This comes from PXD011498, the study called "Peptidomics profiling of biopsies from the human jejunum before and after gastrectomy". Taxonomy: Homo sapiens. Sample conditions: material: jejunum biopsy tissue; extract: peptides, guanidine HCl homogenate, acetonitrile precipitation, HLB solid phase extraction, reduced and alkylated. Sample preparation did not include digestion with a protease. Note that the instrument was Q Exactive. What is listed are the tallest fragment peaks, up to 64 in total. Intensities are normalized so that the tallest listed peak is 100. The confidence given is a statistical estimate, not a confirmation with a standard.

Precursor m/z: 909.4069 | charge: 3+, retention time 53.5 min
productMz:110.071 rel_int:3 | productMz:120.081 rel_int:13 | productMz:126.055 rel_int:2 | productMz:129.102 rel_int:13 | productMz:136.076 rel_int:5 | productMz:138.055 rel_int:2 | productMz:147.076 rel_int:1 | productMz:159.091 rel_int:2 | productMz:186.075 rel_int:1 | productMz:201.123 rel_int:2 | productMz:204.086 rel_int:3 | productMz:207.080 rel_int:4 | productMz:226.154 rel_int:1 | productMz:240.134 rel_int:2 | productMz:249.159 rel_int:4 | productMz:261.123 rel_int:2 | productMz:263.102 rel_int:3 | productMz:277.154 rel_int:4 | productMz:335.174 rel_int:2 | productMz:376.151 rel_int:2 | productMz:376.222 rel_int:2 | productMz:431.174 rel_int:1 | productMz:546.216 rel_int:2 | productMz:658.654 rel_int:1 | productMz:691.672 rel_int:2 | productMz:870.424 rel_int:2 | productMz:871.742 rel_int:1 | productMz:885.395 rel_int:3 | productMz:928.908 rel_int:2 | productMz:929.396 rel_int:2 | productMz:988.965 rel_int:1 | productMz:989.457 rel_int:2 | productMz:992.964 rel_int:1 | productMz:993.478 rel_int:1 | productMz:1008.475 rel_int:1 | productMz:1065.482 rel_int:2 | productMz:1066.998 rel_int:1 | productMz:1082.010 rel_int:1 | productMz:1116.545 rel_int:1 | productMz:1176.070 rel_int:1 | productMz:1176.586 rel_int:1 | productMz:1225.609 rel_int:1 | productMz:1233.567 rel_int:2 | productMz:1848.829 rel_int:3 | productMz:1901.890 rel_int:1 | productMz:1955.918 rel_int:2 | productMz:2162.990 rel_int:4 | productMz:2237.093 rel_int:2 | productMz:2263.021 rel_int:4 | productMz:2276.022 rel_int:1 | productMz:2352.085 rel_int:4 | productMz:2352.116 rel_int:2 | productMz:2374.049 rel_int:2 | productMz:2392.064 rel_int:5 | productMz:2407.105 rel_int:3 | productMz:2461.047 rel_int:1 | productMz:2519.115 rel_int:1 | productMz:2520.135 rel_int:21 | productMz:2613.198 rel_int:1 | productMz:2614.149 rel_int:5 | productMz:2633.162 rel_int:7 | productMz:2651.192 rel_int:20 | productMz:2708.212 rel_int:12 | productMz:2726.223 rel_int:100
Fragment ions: 2726.223 (precursor); 2520.135 (b20); 2651.192 (b21); 120.081 (imm(F)); 2633.162 (b21-18); 2392.064 (b19); 136.076 (imm(Y)); 2263.021 (b18); 207.080 (y2); 2162.990 (y17); 1848.829 (y15); 928.908 (b15^2); 335.174 (y3); 546.216 (b5-18); 2374.049 (b19-18); 261.123 (b2); 1233.567 (y20^2); 376.151 (b3); 870.424 (y7); 159.091 (imm(W)); 2613.198 (y21); 988.965 (y16^2); 1082.010 (y17^2); 992.964 (b16^2)
Peptide matches:
- [Acetyl]-AFDSTWKVDRSENYDKFMEKMG | high
Modifications: acetylation on the N-terminus; Protein match: Fatty acid-binding protein, intestinal (FABP2, P12104); Protein positions: 2-23; Taxon: Homo sapiens; Neutral mass: 2725.199 Da; Order taken from the database: S4-T5, V8-D15, F17-M18